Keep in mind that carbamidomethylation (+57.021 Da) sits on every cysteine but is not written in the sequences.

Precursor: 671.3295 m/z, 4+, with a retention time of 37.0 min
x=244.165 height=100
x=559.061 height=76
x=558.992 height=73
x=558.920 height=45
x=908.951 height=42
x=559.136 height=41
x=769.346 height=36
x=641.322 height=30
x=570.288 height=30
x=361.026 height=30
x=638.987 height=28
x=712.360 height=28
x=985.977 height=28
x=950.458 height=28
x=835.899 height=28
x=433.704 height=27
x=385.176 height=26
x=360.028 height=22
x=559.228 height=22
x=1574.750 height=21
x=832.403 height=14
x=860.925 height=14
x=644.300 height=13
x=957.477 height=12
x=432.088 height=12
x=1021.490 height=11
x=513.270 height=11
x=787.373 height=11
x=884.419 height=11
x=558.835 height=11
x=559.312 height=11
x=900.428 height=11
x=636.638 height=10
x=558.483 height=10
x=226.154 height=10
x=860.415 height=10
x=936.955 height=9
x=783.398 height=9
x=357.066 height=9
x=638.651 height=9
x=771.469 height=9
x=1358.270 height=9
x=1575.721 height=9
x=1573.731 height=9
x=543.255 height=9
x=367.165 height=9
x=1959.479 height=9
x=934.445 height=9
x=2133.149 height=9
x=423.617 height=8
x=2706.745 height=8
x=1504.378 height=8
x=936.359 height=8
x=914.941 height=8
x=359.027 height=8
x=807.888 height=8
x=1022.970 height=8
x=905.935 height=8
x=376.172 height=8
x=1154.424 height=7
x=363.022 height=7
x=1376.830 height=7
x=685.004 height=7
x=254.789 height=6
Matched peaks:
mz,ion
244.165,y2
513.270,y5
570.288,y6
641.322,y7
712.360,y8
783.398,y9
860.415,y18(2+)
908.951,y19(2+)
957.477,y20(2+)
638.651,y20(3+)
543.255,b4
769.346,b6
385.176,b6(2+)
433.704,b7(2+)
914.941,b16(2+)
950.458,b17(2+)
985.977,b18(2+)
1021.490,b19(2+)
226.154,y2-H2O
900.428,y19-NH3(2+)
376.172,b6-H2O(2+)
905.935,b16-H2O(2+)
Likeliest peptide: Q[Deamidated]RQEEPPPGPQRPDQSAAAAGPGDPK
Probability: 45%
Alternatives: QRQ[Deamidated]EEPPPGPQRPDQSAAAAGPGDPK - 45%
The fragments leave the site open.
Protein: Telomerase RNA component interacting RNase (TRIR, Q9BQ61)
Location: 79-104
Precursor neutral mass: 2681.289 Da

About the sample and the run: This sample is of Homo sapiens origin. Recorded for this sample: strain: NB4; material: cells; medium: RPMI-1640; method: label-free nanoLC-MS/MS, Q Exactive, Top10 HCD. Peptides were produced with trypsin as the protease. Peptides were fragmented with HCD.